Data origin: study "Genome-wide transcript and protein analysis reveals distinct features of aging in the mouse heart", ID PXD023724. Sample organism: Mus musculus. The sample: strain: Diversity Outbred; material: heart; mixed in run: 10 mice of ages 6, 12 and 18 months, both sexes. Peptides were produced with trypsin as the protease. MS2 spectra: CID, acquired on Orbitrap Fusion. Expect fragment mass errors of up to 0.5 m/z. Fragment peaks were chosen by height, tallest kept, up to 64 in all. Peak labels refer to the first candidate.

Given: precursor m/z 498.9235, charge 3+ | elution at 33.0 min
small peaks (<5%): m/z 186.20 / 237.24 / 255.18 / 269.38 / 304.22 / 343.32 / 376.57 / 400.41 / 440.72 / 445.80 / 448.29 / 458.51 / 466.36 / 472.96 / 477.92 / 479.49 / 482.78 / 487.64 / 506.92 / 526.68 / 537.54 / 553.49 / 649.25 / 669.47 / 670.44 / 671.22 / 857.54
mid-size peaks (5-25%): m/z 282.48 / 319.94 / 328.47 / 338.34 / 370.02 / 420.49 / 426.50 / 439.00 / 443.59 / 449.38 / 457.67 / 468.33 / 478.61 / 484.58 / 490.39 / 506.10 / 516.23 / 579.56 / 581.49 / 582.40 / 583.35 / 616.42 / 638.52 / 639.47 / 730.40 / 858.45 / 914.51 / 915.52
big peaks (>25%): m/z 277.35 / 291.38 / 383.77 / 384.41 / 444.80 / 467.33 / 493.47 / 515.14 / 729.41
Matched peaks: {"338.34": "y2", "467.33": "y3", "582.40": "y4", "729.41": "y5", "857.54": "y6", "914.51": "y7", "343.32": "b1", "581.49": "b3", "291.38": "b3++", "638.52": "b4", "319.94": "b4++", "383.77": "b5++", "515.14": "b7++", "579.56": "b8++", "439.00": "b9+++", "553.49": "a3", "457.67": "b6++ or y7++", "468.33": "y3 13C", "583.35": "y4 13C"}
Candidate: [TMT6plex]-ITHGQFDERY - high
PTMs: a TMT 6/10/11-plex tag on the N-terminus; Theoretical neutral mass: 1493.7466 Da; Precursor error: +1.4 ppm; Intensity explained: 49%; Termini: one end was not made by the enzyme; Residues the ladder does not order: T2-H3